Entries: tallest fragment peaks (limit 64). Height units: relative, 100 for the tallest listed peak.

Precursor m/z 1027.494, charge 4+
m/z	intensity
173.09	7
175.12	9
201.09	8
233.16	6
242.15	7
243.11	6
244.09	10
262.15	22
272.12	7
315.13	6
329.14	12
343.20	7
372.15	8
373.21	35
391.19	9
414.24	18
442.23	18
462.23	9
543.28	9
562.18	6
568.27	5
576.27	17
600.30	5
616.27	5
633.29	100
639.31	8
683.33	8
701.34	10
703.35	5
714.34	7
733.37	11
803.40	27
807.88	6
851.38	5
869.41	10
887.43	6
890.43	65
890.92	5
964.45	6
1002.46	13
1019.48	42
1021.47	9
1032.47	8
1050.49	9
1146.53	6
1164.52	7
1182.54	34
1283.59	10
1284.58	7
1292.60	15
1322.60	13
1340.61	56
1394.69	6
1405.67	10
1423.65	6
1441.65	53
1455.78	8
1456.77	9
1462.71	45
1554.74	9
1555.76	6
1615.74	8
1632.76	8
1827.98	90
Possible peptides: no peptide assigned

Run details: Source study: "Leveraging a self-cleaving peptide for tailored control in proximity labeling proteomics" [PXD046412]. Material from Homo sapiens was analysed. Protease used: trypsin. Measurements were performed with Q Exactive HF as the instrument. Fragment m/z values are accurate only to about 0.5.